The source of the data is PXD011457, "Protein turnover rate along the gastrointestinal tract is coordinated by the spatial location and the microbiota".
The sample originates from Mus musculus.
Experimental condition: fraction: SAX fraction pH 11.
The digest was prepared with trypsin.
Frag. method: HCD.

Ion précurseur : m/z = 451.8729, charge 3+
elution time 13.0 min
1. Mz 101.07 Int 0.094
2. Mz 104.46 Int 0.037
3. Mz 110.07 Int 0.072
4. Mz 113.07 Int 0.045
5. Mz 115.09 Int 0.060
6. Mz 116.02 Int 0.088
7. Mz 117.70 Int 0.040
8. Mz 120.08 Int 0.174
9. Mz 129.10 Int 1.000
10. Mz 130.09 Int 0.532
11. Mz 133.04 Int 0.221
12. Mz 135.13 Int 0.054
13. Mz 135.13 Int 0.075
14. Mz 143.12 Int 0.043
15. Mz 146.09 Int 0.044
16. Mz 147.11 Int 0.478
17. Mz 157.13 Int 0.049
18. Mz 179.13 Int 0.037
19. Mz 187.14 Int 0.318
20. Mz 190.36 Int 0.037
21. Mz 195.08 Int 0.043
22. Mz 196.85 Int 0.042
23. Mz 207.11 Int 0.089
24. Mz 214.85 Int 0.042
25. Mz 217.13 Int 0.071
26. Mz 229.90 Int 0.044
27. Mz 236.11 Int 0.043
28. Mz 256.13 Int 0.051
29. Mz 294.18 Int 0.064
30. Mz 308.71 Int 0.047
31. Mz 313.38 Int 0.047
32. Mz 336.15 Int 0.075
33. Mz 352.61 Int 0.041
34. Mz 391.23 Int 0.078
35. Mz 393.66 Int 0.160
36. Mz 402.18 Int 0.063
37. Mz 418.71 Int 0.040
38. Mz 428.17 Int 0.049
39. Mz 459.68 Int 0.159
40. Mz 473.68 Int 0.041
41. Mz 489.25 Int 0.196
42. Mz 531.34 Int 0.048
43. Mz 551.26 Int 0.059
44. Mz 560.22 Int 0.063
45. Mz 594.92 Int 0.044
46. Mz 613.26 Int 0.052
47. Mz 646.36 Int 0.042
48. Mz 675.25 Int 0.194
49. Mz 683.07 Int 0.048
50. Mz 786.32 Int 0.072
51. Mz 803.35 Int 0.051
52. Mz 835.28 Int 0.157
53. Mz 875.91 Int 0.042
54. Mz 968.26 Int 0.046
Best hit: KGRAC[Carbamidomethyl]DDC[Carbamidomethyl]PFK - near certain, 99%
PTMs: carbamidomethylation on C5 and carbamidomethylation on C8
Chemical formula: C55H88N18O18S2
Precursor mass error: +0.2 ppm
Bonds covered: 5 of 10
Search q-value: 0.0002
Organism: Mus musculus
Precursor neutral mass: 1352.597 Da
Residues the ladder does not order: G2-D7
Peaks accounted for: imm(F) = 120.08, y1-H2O = 129.10, y1-NH3 = 130.09, imm(C(cam)) = 133.04, y1 = 147.11, y2 = 294.18, b6-NH3 2+ = 336.15, y3 = 391.23, b7-NH3 2+ = 393.66, b7 2+ = 402.18, b8-NH3 2+ = 473.68, y4 = 551.26, y10 2+ = 613.26, b7-NH3 = 786.32, b7 = 803.35